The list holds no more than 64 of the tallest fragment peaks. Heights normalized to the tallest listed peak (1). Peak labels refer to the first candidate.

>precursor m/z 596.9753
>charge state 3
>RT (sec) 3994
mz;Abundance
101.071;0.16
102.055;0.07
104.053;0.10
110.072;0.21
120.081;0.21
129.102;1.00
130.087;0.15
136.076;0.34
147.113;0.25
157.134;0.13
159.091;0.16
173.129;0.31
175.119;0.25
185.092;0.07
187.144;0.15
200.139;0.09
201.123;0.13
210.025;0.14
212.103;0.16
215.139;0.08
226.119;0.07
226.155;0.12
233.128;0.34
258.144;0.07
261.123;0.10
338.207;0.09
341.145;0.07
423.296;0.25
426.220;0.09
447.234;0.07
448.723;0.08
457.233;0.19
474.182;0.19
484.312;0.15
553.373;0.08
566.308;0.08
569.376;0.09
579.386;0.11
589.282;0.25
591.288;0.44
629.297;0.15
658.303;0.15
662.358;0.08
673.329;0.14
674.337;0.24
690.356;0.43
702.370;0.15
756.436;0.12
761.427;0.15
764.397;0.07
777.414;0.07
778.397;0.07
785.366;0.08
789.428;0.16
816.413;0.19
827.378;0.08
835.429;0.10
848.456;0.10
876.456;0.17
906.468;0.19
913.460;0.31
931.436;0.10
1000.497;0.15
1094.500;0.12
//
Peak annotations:
mz,ion
102.055,imm. E
110.072,imm. H
120.081,imm. F
136.076,imm. Y
175.119,y1
426.220,y3
448.723,y7-NH3^2+
457.233,y7^2+
589.282,y4
591.288,b5
662.358,a6
673.329,b6-NH3
690.356,b6
702.370,y5
761.427,a7
789.428,b7
816.413,y6
848.456,a8
876.456,b8
913.460,y7
1000.497,y8
Peptide: RGFTEVVSPNIYNHR (0.99)
Modifications: none
Elemental formula: C79H121N25O23
Error: -1.5 ppm
Explained intensity: 39%
Bond coverage: 9 of 14
Protein match: threonine--tRNA ligase (DPMN_048285, A0A9D4DAY6)
Observed mass: 1787.904 Da

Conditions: Sample organism: Dreissena rostriformis bugensis. Sample details: material: digestive gland. The digesting enzyme was trypsin. Acquisition was done on Q Exactive HF-X.